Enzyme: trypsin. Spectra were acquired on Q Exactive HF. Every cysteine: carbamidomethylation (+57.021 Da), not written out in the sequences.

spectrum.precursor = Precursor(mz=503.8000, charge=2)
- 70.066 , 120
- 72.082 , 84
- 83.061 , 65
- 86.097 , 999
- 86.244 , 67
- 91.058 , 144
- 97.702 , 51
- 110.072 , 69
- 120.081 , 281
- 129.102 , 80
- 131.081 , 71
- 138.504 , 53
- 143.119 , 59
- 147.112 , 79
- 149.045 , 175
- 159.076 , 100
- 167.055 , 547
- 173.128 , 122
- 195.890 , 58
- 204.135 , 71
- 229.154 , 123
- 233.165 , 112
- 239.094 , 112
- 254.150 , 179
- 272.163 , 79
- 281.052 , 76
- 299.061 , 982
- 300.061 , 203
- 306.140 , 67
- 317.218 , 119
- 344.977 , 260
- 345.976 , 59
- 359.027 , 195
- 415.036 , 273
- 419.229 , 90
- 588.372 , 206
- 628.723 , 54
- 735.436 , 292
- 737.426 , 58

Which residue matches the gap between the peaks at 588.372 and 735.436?
Peak-to-peak difference 147.064; matches phenylalanine (F), residue mass 147.068.

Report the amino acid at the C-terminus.
Lysine (K)

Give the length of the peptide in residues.
Peptide length = 10 residues.

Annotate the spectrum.
Imm-L/I = 86.097, y7 = 735.436, Imm-F = 120.081, y6 = 588.372, b3-H2O = 254.150, y3 = 317.218, b2 = 159.076, b4 = 419.229, y1-H2O = 129.102, y1 = 147.112, b3 = 272.163, a2 = 131.081, y2 = 204.135

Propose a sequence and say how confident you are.
ASIFGTLLGK
Reliability: very strong, 99%

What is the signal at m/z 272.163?
At m/z 272.163 the ion is b3, which denotes the first 3 residues (ASI), charge 1+.

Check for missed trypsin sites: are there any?
Zero missed sites.

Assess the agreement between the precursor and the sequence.
The calculated m/z is 503.8002, so the error is -0.4 ppm.

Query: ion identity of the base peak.
What appears at m/z 86.097 is Imm-L/I, namely the immonium ion of leucine or isoleucine.